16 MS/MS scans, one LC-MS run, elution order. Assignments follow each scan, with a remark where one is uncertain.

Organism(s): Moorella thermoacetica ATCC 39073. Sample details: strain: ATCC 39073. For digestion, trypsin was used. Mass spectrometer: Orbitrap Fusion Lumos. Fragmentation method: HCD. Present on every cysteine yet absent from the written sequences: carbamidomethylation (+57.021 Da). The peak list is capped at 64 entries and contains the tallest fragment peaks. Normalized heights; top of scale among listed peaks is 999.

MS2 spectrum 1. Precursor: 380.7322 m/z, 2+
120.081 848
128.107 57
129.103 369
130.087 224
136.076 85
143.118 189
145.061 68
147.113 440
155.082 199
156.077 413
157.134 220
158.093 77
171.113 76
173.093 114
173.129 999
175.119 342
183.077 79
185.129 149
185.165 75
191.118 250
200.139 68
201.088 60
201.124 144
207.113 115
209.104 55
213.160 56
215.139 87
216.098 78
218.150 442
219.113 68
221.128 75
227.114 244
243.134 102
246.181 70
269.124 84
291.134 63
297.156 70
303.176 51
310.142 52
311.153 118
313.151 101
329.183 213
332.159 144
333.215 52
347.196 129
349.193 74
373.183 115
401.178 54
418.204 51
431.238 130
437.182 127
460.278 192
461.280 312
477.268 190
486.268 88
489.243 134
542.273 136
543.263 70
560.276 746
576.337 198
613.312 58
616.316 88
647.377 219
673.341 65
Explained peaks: 147.113 y1 +K, 246.181 y2 +V, 333.215 y3 +S, 477.268 y5 +GS, 576.337 y6 +V, 647.377 y7 +A, 185.129 b2 +IA, 129.103 y1-18, 130.087 y1-17, 157.134 a2
Possible peptides:
  IAVGSSVK (prob. 0.99)
Precursor error: +1.0 ppm
Measured neutral mass: 759.450 Da

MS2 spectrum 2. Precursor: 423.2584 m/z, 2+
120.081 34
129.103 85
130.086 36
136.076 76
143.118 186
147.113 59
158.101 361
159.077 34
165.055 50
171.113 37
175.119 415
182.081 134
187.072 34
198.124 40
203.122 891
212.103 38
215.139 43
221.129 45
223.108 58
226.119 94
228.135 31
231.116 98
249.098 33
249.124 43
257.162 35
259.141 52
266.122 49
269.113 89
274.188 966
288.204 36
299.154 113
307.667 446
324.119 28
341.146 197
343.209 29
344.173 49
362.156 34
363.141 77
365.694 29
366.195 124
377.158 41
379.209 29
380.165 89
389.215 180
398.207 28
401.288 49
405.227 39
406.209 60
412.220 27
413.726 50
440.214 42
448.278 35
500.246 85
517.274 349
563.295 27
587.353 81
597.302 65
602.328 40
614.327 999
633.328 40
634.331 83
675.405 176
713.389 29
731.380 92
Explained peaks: nothing assigned
Possible peptides: unknown
Measured neutral mass: 844.502 Da

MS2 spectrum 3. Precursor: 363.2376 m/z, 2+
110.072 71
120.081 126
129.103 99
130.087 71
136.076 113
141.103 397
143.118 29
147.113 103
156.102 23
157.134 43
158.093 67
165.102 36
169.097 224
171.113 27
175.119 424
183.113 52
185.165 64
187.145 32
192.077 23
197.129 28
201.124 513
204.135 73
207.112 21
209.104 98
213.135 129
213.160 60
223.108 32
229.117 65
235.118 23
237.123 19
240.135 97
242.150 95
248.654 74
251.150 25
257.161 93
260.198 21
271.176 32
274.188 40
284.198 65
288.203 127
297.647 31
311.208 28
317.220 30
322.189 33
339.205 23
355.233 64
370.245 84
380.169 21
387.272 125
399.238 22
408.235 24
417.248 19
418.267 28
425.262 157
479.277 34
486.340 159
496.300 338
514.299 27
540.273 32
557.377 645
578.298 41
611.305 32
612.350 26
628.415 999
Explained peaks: 175.119 y1 +R, 274.188 y2 +V, 387.272 y3 +L, 486.340 y4 +V, 557.377 y5 +A, 628.415 y6 +A, 169.097 b2 +PA, 240.135 b3 +A, 339.205 b4 +V, 158.093 y1-17, 257.161 y2-17, 370.245 y3-17, 141.103 a2, 311.208 a4, 143.118 internal AV-28, 171.113 internal AV, 185.165 internal VL-28, 213.160 internal VL, 242.150 internal AAV, 284.198 internal AVL, 355.233 internal AAVL
Possible peptides:
  PAAVLVR (prob. 0.99)
Precursor error: +1.5 ppm
Measured neutral mass: 724.461 Da

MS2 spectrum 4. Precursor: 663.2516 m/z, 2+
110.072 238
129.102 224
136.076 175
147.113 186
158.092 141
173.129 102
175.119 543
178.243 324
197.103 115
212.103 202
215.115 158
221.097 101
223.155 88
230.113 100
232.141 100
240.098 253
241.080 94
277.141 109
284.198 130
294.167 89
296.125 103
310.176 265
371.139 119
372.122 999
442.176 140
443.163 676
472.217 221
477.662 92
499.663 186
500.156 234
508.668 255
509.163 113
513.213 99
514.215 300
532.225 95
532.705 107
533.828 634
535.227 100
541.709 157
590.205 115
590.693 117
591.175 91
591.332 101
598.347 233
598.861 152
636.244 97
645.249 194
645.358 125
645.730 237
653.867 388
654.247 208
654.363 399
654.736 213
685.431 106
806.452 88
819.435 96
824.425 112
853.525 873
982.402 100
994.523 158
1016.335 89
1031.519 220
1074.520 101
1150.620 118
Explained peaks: 147.113 y1 +K, 310.176 y2 +Y, 541.709 y9^2, 1016.335 b9, 129.102 y1-18, 532.705 y9-18^2, 654.247 p-18^2, 654.736 p-17^2, 136.076 imm Y
Possible peptides:
  QDGNVYDADYK plus a calcium ion in place of two protons (+37.947 Da), site not determined (prob. 0.35)
Measured neutral mass: 1324.489 Da

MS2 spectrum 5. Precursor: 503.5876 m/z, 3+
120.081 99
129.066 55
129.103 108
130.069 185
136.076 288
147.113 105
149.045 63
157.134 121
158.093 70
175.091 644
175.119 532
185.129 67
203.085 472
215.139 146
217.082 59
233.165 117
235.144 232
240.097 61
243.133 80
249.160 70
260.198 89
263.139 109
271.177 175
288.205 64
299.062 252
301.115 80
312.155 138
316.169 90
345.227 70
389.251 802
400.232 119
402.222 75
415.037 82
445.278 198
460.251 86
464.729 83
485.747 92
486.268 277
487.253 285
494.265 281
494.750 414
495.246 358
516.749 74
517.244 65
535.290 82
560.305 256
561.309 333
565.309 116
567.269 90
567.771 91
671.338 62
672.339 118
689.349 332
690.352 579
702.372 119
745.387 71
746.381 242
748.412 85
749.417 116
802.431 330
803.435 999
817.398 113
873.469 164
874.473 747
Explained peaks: 175.119 y1 +R, 345.227 y3 +AV, 565.309 y5 +GY, 702.372 y6 +H, 817.398 y7 +N[Deamidated], 516.749 y9^2 +SQ, 567.269 y10^2 +T, 263.139 b2 +VY, 158.093 y1-17, 235.144 a2, 136.076 imm Y, 567.771 y10^2 M+1
Possible peptides:
  VYITSQN[Deamidated]HGYAVR (prob. 0.85)
Precursor error: -0.6 ppm
Measured neutral mass: 1507.741 Da

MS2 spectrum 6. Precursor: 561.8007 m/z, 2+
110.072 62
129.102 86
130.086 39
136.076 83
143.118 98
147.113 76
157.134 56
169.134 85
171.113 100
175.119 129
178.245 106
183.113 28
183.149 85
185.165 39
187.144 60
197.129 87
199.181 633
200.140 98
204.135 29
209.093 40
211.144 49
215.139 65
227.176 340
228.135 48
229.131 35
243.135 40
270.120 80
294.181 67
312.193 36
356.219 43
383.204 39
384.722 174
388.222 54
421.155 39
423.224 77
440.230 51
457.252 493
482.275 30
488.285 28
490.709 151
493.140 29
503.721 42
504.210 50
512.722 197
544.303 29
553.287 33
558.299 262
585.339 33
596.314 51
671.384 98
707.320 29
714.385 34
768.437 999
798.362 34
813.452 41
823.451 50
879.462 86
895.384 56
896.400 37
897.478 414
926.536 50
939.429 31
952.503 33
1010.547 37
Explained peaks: 270.120 y2 +HN, 383.204 y3 +L, 482.275 y4 +V, 596.314 y5 +N, 823.451 y7 +NI, 171.113 b2 +VA, 143.118 a2, 553.287 p-17^2, 110.072 imm H
Possible peptides:
  VAENINVLHN (prob. 0.75)
Measured neutral mass: 1121.587 Da

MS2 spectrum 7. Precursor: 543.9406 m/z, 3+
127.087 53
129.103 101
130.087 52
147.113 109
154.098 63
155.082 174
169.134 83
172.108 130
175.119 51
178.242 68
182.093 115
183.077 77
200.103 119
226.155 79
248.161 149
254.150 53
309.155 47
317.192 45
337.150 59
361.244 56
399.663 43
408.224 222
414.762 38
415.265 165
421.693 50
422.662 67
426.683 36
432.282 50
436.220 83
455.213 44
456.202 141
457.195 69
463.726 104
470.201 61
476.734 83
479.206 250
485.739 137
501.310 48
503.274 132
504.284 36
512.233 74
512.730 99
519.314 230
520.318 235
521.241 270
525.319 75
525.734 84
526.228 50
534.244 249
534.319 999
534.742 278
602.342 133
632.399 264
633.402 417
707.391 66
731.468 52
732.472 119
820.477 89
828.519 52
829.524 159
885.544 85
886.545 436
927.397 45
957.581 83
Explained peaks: 175.119 y1 +R, 317.192 y3 +AA, 503.274 y4 +W, 602.342 y5 +V, 927.397 b10
Possible peptides:
  AHMVTADGSGVVWAAR isolated at M+2 (prob. 0.80)
Measured neutral mass: 1628.800 Da (M+2 peak)

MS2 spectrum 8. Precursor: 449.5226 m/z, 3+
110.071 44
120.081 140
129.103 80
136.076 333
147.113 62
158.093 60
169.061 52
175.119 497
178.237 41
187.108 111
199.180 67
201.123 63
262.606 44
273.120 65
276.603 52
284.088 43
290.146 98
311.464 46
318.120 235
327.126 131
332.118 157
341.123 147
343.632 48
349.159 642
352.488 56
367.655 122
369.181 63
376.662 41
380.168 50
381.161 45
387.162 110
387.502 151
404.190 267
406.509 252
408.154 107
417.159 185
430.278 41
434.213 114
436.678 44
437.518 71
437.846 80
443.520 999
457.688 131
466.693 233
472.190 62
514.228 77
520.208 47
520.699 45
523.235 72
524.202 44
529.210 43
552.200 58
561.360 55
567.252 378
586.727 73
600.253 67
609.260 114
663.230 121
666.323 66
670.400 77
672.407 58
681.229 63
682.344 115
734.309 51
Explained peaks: 175.119 y1 +R, 290.146 y2 +D, 404.190 y3 +N, 567.252 y4 +Y, 666.323 y5 +V, 417.159 y6^2 +E[Cation:Ca], 466.693 y7^2 +V, 523.235 y8^2 +L, 349.159 y8^3, 387.502 y9^3 +D, 609.260 y10^2 +G, 406.509 y10^3, 158.093 y1-17, 273.120 y2-17, 387.162 y3-17, 408.154 y6-18^2, 457.688 y7-18^2, 514.228 y8-18^2, 600.253 y10-18^2, 169.061 b2-18, 284.088 b3-18, 663.230 b6-18, 443.520 p-18^3, 136.076 imm Y
Possible peptides:
  EGDLVEVYNDR and a calcium ion in place of two protons (+37.947 Da), position not fixed by the fragments (prob. 0.90)
Measured neutral mass: 1345.546 Da

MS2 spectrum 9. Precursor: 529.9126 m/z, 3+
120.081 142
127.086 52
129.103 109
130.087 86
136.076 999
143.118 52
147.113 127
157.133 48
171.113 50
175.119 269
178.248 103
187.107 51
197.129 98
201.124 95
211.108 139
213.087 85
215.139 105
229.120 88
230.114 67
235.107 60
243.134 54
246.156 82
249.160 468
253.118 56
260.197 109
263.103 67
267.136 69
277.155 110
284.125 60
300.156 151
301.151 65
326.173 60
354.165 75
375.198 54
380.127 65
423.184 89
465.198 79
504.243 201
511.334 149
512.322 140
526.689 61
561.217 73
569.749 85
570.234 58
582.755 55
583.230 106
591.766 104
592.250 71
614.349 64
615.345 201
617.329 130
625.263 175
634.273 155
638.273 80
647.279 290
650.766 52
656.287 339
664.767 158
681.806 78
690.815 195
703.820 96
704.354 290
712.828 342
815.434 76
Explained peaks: 147.113 y1 +K, 260.197 y2 +I, 615.345 y5 +PEE, 591.766 y10^2, 656.287 y11^2 +E, 712.828 y12^2 +L, 277.155 b2 +YL, 592.250 b5 +EGE, 129.103 y1-18, 130.087 y1-17, 582.755 y10-18^2, 647.279 y11-18^2, 703.820 y12-18^2, 249.160 a2, 197.129 internal LT-18, 215.139 internal LT, 243.134 internal LE, 300.156 internal LEG, 136.076 imm Y
Possible peptides:
  YLEGEELTPEEIK with a potassium ion in place of a proton (+37.956 Da) (unlocalised) (prob. 0.90)
Measured neutral mass: 1586.716 Da

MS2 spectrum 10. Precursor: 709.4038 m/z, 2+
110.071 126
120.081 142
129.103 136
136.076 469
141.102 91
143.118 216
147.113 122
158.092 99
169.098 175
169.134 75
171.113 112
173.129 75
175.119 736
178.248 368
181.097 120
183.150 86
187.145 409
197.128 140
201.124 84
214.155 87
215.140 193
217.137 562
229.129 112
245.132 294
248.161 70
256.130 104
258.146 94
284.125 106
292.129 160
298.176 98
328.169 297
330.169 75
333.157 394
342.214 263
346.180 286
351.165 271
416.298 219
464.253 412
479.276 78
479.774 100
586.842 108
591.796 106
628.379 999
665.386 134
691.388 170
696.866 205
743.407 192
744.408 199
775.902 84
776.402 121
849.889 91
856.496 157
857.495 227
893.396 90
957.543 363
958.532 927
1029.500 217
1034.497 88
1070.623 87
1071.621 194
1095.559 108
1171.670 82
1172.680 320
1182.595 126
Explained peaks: 175.119 y1 +R, 416.298 y3 +KI, 628.379 y5 +PD, 743.407 y6 +D, 856.496 y7 +I, 957.543 y8 +T, 479.276 y8^2, 1070.623 y9 +I, 1171.670 y10 +T, 245.132 b2 +ML, 346.180 b3 +T, 158.092 y1-17, 328.169 b3-18, 217.137 a2, 330.169 internal TID, 479.774 y8^2 M+1, 744.408 y6 M+1, 857.495 y7 M+1, 1071.621 y9 M+1, 1172.680 y10 M+1
Possible peptides:
  MLTITIDPDKIR isolated at M+2 (prob. 0.99)
Measured neutral mass: 1416.793 Da (M+2 peak)

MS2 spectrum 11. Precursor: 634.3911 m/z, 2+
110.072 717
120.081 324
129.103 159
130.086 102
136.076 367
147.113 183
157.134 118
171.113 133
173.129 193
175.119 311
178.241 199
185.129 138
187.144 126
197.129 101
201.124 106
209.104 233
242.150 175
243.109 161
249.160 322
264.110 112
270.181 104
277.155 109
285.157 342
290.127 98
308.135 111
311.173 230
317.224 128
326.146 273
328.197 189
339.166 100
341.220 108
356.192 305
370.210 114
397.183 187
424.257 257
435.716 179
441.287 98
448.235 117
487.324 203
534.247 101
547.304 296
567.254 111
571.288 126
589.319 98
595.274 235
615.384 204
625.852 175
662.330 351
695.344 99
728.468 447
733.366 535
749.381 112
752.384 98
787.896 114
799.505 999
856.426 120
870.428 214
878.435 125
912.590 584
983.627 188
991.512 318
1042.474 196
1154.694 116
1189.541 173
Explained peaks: 147.113 y1 +K, 487.324 y5, 615.384 y6 +Q, 728.468 y7 +L, 799.505 y8 +A, 912.590 y9 +L, 983.627 y10 +A, 1154.694 y12 +GN, 171.113 b2 +LG, 285.157 b3 +N, 356.192 b4 +A, 129.103 y1-18, 130.086 y1-17, 339.166 b4-17, 328.197 a4, 242.150 internal GLA, 243.109 internal GNA, 341.220 internal GLAV, 370.210 internal NALA
Possible peptides:
  LGNALALQGLAVK (prob. 0.99)
Precursor error: +1.3 ppm
Measured neutral mass: 1266.768 Da

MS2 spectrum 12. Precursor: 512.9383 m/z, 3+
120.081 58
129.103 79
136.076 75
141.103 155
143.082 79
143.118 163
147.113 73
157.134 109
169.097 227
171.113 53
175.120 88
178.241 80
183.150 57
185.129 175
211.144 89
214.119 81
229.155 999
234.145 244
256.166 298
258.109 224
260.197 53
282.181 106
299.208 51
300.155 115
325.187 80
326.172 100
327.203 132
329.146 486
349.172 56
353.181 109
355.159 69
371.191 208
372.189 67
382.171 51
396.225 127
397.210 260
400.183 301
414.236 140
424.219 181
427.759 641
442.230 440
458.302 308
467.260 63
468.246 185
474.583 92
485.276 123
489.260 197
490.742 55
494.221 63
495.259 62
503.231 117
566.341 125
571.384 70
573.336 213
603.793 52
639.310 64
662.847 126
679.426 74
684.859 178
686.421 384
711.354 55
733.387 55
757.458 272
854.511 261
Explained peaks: nothing assigned
Possible peptides: no confident match
Measured neutral mass: 1535.793 Da

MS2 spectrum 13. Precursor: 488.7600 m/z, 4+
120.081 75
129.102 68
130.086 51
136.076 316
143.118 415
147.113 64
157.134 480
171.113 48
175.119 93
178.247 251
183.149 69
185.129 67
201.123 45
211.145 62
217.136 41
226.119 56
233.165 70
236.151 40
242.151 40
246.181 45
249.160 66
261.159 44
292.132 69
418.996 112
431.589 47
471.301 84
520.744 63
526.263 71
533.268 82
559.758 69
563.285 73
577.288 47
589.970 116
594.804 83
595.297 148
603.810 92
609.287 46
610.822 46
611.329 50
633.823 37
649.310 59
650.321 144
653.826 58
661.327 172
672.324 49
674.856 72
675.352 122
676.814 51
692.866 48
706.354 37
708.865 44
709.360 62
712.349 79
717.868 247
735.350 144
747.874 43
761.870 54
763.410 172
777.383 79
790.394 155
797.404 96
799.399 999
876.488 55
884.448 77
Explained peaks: 147.113 y1 +K, 246.181 y2 +V, 236.151 y4^2 +PQ, 661.327 y11^2, 717.868 y12^2 +L, 799.399 y13^2 +Y, 884.448 y15^2 +GI, 185.129 b2 +AI, 242.151 b3 +G, 129.102 y1-18, 130.086 y1-17, 708.865 y12-18^2, 709.360 y12-17^2, 790.394 y13-18^2, 157.134 a2, 143.118 internal IG-28, 171.113 internal IG, 226.119 internal PQ, 136.076 imm Y
Possible peptides:
  AIGIYLDQQLLTNPQVK + a calcium ion in place of two protons (+37.947 Da) (site open) (prob. 0.90)
Measured neutral mass: 1951.011 Da

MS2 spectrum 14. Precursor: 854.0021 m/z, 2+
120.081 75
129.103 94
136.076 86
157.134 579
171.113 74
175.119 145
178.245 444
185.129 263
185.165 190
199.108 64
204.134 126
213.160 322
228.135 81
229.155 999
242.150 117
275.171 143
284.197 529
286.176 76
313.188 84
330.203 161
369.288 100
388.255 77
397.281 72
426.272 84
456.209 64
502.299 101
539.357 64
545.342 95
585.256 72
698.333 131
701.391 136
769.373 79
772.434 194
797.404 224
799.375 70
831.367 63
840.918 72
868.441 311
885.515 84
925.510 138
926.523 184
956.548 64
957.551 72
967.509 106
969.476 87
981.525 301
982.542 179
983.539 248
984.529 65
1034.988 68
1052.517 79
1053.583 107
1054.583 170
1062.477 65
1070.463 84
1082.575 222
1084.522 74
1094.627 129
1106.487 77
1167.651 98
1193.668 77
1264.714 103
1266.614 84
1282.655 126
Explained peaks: 229.155 y2 +PL, 330.203 y3 +T, 213.160 b2 +VL, 284.197 b3 +A, 397.281 b4 +I, 981.525 b9, 1193.668 b11 +IV, 1264.714 b12 +A, 185.165 a2, 369.288 a4, 286.176 internal AIT, 456.209 internal PDDK, 698.333 internal PDDKEI
Possible peptides:
  VLAIPDDKEIVAITPL (prob. 0.99)
Precursor error: +1.8 ppm
Measured neutral mass: 1705.990 Da

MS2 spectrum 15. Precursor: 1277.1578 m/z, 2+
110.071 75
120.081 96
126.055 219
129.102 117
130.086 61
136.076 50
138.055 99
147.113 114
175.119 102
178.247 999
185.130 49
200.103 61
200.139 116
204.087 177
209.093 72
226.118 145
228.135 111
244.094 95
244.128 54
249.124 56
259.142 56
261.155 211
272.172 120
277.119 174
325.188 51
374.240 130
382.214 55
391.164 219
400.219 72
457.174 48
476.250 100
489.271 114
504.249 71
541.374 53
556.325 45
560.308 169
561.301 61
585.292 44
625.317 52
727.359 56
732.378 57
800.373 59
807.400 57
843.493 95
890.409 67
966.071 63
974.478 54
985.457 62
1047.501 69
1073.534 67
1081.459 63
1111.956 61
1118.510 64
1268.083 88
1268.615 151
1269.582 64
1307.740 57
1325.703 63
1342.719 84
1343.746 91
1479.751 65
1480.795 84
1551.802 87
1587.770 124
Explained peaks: 147.113 y1 +K, 261.155 y2 +N, 374.240 y3 +L, 489.271 y4 +D, 560.308 y5 +A, 843.493 y8 +GLI, 1342.719 y13, 1479.751 y14 +H, 277.119 b2 +FE, 391.164 b3 +N, 504.249 b4 +I, 1073.534 b10, 129.102 y1-18, 130.086 y1-17, 244.128 y2-17, 1325.703 y13-17, 800.373 b7-18, 985.457 b9-17, 249.124 a2, 476.250 a4, 110.071 imm H, 120.081 imm F
Possible peptides:
  FENIEQGALAHGIDVDGLIADLNK isolated at M+1 (prob. 0.90)
Source protein: DUF1858 domain-containing protein (Moth_2496, Q2RFL1)
Measured neutral mass: 2552.301 Da (M+1 peak)

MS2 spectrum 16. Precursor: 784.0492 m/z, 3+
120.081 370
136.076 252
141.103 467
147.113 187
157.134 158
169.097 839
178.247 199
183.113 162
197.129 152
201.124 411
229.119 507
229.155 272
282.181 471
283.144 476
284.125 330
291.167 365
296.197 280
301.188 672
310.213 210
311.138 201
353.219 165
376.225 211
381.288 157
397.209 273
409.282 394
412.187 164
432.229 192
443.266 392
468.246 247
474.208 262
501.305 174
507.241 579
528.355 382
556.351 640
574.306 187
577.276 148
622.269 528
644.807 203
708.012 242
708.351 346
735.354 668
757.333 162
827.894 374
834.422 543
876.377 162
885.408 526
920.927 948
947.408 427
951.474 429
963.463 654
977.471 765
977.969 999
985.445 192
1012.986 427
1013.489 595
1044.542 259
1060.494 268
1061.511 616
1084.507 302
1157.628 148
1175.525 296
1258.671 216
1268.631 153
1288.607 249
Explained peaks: 147.113 y1 +K, 291.167 y3 +GS, 507.241 y5 +SE, 622.269 y6 +D, 735.354 y7 +L, 834.422 y8 +V, 985.445 y9 +E[Cation:Na], 1084.507 y10 +V, 1268.631 y12 +AI, 827.894 y16^2, 885.408 y17^2 +D, 920.927 y18^2 +A, 977.471 y19^2 +L, 1012.986 y20^2 +A, 1061.511 y21^2 +P, 708.012 y21^3, 229.119 b2 +ID, 397.209 b4 +PA, 201.124 a2, 282.181 internal PAL, 284.125 internal DPA, 353.219 internal PALA, 468.246 internal PALAD, 708.351 y21^3 M+1, 977.969 y19^2 M+1, 1013.489 y20^2 M+1
Possible peptides:
  IDPALADAEGEAIVEVLDSEGSK with a sodium ion in place of a proton (+21.982 Da) (unlocalised) (prob. 0.90)
Source protein: Copper amine oxidase-like protein (Moth_2343, Q2RG10)
Measured neutral mass: 2349.126 Da